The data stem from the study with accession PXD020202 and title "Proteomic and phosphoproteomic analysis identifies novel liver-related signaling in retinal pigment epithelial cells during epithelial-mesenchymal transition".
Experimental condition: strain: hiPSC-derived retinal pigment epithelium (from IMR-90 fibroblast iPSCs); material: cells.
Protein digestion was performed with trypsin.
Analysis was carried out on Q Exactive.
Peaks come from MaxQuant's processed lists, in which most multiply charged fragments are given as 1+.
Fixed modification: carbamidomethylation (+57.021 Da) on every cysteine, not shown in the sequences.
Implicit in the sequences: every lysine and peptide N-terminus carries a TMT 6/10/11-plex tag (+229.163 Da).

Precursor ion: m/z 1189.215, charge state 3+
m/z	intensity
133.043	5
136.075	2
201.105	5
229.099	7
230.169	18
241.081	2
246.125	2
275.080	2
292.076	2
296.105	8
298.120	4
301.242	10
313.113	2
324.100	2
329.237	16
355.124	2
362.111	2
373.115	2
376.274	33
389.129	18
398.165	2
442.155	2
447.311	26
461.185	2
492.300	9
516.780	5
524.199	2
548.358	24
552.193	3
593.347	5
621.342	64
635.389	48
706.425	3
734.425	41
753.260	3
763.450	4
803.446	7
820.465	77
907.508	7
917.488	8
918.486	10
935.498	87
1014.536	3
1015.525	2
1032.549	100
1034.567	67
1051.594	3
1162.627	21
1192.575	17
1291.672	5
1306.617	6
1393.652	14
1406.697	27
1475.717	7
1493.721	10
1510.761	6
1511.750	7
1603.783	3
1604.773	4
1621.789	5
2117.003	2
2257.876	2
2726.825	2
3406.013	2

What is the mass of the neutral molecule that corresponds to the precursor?
That works out to 3564.623 Da: (m/z − 1.00728) × 3.

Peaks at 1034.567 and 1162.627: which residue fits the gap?
The residue mass of glutamine (Q) is 128.059, which matches the gap of 128.060.

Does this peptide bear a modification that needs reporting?
Nope.

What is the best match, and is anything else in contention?
  VYELSNVQEDSQPMCYSNCPDGQSTAK | 0.99

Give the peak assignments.
y1 376.274 | y2 447.311 | y3 548.358 | y4 635.389 | y5 763.450 | y6 820.465 | y8 1032.549 | y8++ 516.780 | y9 1192.575 | y10 1306.617 | y11 1393.652 | b1 329.237 | b2 492.300 | b3 621.342 | b4 734.425 | b6 935.498 | b7 1034.567 | b8 1162.627 | b9 1291.672 | b10 1406.697 | b11 1493.721 | b12 1621.789 | y8-H2O 1014.536 | y8-NH3 1015.525 | b5-H2O 803.446 | b6-H2O 917.488 | b11-H2O 1475.717 | b12-H2O 1603.783 | a1 301.242 | a3 593.347 | a6 907.508 | PM-CO internal 201.105 | PM internal 229.099 | NC internal 275.080 | MC internal 292.076 | CY-CO internal 296.105 | CY internal 324.100 | SNC internal 362.111 | CPD internal 373.115 | PMC internal 389.129 | PDGQ internal 398.165 | PMCY internal 552.193 | Imm-C(cam) 133.043 | Imm-Y 136.075 | intact tag 230.169 | b6-H2O isotope 918.486

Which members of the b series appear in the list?
b1, b2, b3, b4, b6, b7, b8, b9, b10, b11 and b12.

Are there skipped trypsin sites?
No missed sites.

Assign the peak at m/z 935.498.
It is b6 at m/z 935.498: the first 6 residues (VYELSN), charge 1+.